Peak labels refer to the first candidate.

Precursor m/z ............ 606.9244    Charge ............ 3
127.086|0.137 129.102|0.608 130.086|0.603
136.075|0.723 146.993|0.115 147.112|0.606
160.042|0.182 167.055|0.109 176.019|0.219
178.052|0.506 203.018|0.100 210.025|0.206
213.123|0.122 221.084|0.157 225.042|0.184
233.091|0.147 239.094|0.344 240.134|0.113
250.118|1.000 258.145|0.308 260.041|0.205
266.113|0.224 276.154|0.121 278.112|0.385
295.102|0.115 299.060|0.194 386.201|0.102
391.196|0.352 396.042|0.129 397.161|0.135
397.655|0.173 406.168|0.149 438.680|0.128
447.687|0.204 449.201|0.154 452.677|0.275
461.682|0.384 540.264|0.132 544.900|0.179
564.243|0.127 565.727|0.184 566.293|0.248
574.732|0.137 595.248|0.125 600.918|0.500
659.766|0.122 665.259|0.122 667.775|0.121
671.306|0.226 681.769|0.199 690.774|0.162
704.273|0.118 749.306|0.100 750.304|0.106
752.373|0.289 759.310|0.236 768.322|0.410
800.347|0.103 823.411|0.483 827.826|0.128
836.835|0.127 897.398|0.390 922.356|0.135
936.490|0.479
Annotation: 147.112: y(1); 276.154: y(2); 540.264: y(4); 671.306: y(5); 800.347: y(6); 897.398: y(7); 449.201: y(7)^2; 768.322: y(12)^2; 544.900: y(13)^3; 922.356: b(8); 129.102: y(1)-H2O; 130.086: y(1)-NH3; 258.145: y(2)-H2O; 759.310: y(12)-H2O^2; 836.835: y(14)-NH3^2; 266.113: b(3)-H2O; 600.918: precursor-H2O^3; 136.075: immonium Y
Candidate: EGPPVFEQPEMTYEK, carrying a calcium ion in place of two protons (+37.947 Da) at an undetermined site
Chance of being right: 90%
Precursor neutral mass: 1817.751 Da

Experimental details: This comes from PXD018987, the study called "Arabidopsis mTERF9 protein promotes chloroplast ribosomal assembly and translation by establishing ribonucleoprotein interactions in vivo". The analysed material came from Arabidopsis thaliana. Protein cleavage by trypsin. Spectra from Q Exactive.